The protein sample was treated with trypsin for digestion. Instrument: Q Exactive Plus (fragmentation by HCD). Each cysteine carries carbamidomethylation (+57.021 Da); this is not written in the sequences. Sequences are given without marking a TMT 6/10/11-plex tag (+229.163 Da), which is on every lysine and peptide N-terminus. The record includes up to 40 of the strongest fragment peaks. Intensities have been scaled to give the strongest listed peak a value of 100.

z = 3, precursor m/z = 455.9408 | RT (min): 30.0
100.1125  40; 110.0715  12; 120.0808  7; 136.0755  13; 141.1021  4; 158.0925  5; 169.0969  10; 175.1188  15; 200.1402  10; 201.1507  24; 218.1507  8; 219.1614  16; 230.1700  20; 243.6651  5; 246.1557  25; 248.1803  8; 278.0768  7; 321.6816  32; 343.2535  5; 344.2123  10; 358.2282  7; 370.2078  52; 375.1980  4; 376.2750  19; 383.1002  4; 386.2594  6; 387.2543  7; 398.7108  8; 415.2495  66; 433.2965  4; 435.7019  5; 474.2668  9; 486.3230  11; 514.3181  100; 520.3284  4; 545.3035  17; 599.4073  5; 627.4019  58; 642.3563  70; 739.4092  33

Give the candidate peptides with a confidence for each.
NAVLPPAVEAR
Posterior probability: 99%
Other possibilities: none in contention

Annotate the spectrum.
PA-CO internal	141.1021
y1-NH3	158.0925
PA internal	169.0969
y1	175.1188
cleaved tag	230.1700
y2	246.1557
y6++	321.6816
b1	344.2123
y7++	370.2078
y3	375.1980
a2	387.2543
b2	415.2495
y4	474.2668
a3	486.3230
b3	514.3181
y5	545.3035
a4	599.4073
b4	627.4019
y6	642.3563
y7	739.4092

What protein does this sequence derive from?
Transketolase (tkt, A0ABX6NI42), residues 603 to 613.

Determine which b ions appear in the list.
b1, b2, b3 and b4.